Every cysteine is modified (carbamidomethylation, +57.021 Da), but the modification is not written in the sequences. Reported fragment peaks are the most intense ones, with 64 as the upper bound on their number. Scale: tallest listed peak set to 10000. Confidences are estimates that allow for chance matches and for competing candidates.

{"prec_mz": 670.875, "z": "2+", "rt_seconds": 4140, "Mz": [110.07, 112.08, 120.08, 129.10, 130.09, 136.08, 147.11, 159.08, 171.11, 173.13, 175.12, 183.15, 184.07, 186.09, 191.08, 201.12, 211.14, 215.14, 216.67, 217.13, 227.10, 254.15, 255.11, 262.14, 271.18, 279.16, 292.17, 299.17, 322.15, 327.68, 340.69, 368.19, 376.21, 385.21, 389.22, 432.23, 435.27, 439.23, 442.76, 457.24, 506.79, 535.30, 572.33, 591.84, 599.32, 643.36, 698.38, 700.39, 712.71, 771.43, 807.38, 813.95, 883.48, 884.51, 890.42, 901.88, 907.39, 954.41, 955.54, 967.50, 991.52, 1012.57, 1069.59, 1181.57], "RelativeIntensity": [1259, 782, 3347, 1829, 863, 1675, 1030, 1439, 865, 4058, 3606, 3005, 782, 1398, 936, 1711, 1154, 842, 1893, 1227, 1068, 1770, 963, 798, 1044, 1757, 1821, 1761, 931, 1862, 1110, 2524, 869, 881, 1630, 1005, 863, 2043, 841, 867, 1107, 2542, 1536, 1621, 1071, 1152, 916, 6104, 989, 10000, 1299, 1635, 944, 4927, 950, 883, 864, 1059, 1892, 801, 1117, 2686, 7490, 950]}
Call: ASIGGAIAGAHFIR
Reliability: 0.99
Elemental formula: C60H97N19O16 | Backbone bonds with an ion: 11 of 13 | Order not shown by the fragments: A1-S2, F12-I13
Peak assignments: y1 = 175.12, y3 = 435.27, y4 = 572.33, y5 = 643.36, y6 = 700.39, y7 = 771.43, y8 = 884.51, y8++ = 442.76, y9 = 955.54, y10 = 1012.57, y10++ = 506.79, y11 = 1069.59, y11++ = 535.30, y12++ = 591.84, b2 = 159.08, b6 = 457.24, b9 = 698.38, y2-NH3 = 271.18, b3-H2O = 254.15, b5-H2O = 368.19, b6-H2O = 439.23, IG internal = 171.11, SI-CO internal = 173.13, GGA internal = 186.09, SI internal = 201.12, IGGA internal = 299.17, immonium H = 110.07, immonium F = 120.08

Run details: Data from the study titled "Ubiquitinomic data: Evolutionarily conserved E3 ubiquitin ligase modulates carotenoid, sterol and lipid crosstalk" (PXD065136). The sample comes from Phaffia rhodozyma. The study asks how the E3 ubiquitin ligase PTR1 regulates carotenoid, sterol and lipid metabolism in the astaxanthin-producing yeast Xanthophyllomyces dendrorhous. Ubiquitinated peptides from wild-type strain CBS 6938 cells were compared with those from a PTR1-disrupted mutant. The sample: strain: CBS 6938; material: cells; time: 12 h culture; extract: K-ε-GG ubiquitin remnant peptide enrichment. Digest: trypsin. Fragmentation: HCD; instrument: Q Exactive HF-X.